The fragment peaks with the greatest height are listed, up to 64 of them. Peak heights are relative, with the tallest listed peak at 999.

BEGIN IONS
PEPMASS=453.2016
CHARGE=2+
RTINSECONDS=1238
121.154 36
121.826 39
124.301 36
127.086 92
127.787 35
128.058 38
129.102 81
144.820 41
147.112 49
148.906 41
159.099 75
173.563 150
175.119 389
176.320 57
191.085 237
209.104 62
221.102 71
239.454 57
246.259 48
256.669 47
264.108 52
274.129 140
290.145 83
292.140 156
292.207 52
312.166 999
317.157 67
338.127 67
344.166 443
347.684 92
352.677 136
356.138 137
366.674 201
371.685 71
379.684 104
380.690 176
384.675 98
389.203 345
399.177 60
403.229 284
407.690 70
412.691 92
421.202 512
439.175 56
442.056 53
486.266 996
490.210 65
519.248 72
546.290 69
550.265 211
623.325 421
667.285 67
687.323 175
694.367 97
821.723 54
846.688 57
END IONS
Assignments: y1 175.119, a2 191.085, y2 290.145, b3-CH4SO 292.140, y5-CH4SO 2+ 312.166, b3-H2O 338.127, y5 2+ 344.166, y6-CH4SO 2+ 347.684, b3 356.138, y6 2+ 379.684, y3 403.229, p-CH4SO 2+ 421.202, b4-CH4SO 439.175, y4-CH4SO 486.266, y4 550.265, y5-CH4SO 623.325, b6-CH4SO 667.285, y5 687.323, y6-CH4SO 694.367
Best hit: M[Oxidation]AHM[Oxidation]IDR 0.99
Modifications: oxidation on M1 and oxidation on M4 | Calculated monoisotopic mass: 904.3895 Da | Matched intensity: 65% | Backbone bonds with an ion: 6 of 6 | Precursor neutral mass: 904.389 Da | Order not shown by the fragments: none

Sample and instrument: Digestion protease: trypsin. Instrument used: Orbitrap Fusion.